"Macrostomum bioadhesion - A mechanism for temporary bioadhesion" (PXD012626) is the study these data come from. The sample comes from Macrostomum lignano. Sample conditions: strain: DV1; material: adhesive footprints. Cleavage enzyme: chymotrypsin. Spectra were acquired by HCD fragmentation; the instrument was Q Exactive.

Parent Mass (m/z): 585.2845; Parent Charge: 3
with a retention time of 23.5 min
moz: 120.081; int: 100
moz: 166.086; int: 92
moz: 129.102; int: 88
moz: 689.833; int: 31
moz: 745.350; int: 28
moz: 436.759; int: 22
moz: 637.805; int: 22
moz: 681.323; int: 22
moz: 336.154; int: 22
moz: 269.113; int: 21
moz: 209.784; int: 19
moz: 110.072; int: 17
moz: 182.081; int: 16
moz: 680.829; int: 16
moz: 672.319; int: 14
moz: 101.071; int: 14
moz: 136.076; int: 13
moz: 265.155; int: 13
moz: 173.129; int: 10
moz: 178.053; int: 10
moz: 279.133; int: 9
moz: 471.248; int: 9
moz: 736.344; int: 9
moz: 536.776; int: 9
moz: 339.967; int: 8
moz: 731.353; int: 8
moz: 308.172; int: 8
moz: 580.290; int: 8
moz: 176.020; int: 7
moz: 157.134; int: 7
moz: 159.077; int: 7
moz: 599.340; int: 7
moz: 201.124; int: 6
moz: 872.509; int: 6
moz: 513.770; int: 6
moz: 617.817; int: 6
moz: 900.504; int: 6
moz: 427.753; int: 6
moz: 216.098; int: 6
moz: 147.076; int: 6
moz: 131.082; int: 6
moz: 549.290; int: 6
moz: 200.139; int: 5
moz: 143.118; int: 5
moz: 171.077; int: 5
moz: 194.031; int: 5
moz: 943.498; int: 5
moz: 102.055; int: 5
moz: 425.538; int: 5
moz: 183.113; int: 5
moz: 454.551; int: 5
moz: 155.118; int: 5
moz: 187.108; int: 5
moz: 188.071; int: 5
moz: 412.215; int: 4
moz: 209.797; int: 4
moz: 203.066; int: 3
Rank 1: SAKKVEYHESDSQVF
Assignment confidence: 99%
Also possible: none close
Mods: none
Formula: C77H116N20O27
Intensity explained: 49%
Cleavages seen: 8 of 14
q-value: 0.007
Stretches of unproven order: S1-A2, K3-H8
Fragment assignments:
Imm-Q	101.071
Imm-E	102.055
Imm-H	110.072
Imm-F	120.081
a2	131.082
Imm-Y	136.076
b2	159.077
y1	166.086
int(AK)	200.139
int(SD)	203.066
int(SQ)	216.098
y2	265.155
b9++	536.776
b10++	580.290
b11++	637.805
b12-H2O++	672.319
b12++	681.323
b13-H2O++	736.344
b13++	745.350
b8	943.498